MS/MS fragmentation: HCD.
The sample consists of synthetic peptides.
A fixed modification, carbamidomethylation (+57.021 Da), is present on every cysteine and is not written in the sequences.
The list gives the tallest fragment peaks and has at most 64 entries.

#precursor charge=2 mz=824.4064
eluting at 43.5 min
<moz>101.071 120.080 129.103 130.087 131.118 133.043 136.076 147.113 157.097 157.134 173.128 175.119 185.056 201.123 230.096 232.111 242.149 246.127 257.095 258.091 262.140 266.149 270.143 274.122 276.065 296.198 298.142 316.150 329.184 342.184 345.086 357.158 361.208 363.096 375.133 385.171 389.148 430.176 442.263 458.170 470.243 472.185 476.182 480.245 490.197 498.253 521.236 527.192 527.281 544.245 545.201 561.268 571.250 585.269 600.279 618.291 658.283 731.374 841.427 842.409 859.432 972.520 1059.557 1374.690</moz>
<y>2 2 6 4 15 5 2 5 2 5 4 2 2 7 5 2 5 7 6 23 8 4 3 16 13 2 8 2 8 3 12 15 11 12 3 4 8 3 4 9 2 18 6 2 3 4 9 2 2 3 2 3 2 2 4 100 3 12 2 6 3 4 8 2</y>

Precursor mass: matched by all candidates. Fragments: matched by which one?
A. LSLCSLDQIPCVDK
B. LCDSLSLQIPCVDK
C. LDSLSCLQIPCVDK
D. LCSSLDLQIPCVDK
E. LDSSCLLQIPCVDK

Pick B, LCDSLSLQIPCVDK.

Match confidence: 99%
Identified fragments: imm Q at 101.071 | y(1)-18 at 129.103 | y(1)-17 at 130.087 | imm C(cam) at 133.043 | y(1) at 147.113 | internal-SL-28 at 173.128 | internal-SL at 201.123 | internal-PC-28 at 230.096 | internal-LQ at 242.149 | a(2) at 246.127 | internal-PC at 258.091 | y(2) at 262.140 | b(2) at 274.122 | internal-CD at 276.065 | internal-DSL-18 at 298.142 | internal-DSL at 316.150 | internal-SLQ at 329.184 | internal-CDS-18 at 345.086 | internal-PCV at 357.158 | y(3) at 361.208 | internal-CDS at 363.096 | internal-CVD at 375.133 | b(3) at 389.148 | internal-LSLQ at 442.263 | b(4)-18 at 458.170 | internal-IPCV at 470.243 | internal-PCVD at 472.185 | b(4) at 476.182 | y(4) at 521.236 | b(5)-18 at 571.250 | y(5)-18 at 600.279 | y(5) at 618.291 | b(6)-18 at 658.283 | y(6) at 731.374 | y(7)-18 at 841.427 | y(7)-17 at 842.409 | y(7) at 859.432 | y(8) at 972.520 | y(9) at 1059.557 | y(12) at 1374.690